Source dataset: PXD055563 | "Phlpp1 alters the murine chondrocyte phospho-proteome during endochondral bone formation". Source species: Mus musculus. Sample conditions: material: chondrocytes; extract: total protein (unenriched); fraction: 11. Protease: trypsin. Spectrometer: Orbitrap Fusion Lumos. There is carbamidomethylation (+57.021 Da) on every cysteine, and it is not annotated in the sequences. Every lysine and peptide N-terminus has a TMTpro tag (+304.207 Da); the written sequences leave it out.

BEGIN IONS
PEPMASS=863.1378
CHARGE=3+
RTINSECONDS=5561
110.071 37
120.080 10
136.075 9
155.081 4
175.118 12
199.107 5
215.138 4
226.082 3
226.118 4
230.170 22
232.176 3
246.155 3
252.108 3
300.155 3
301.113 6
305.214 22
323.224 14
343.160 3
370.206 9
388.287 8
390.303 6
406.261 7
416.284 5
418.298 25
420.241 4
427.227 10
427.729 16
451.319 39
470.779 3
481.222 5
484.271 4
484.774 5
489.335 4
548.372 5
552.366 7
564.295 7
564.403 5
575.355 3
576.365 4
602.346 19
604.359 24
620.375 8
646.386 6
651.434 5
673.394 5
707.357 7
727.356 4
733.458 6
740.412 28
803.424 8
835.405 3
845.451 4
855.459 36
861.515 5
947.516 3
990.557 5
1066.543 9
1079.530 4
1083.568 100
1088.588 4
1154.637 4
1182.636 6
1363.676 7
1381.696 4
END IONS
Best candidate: LPSSGEAAATPTMSMTVVTK
Certainty: 90%
Modifications: only the fixed ones
Error: +0.8 ppm
Explained intensity: 16%
Cleavages seen: 5 of 19
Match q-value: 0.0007
From protein: Phosphofurin acidic cluster sorting protein 2 (Pacs2, Q3V3Q7)
Position in protein: 761-780
Taxon: Mus musculus
Residues the ladder does not order: P2-A9, T10-V17
Assignments:
305.214 whole tag
390.303 a1
418.298 b1
451.319 y1
552.366 y2
651.434 y3
1088.588 b9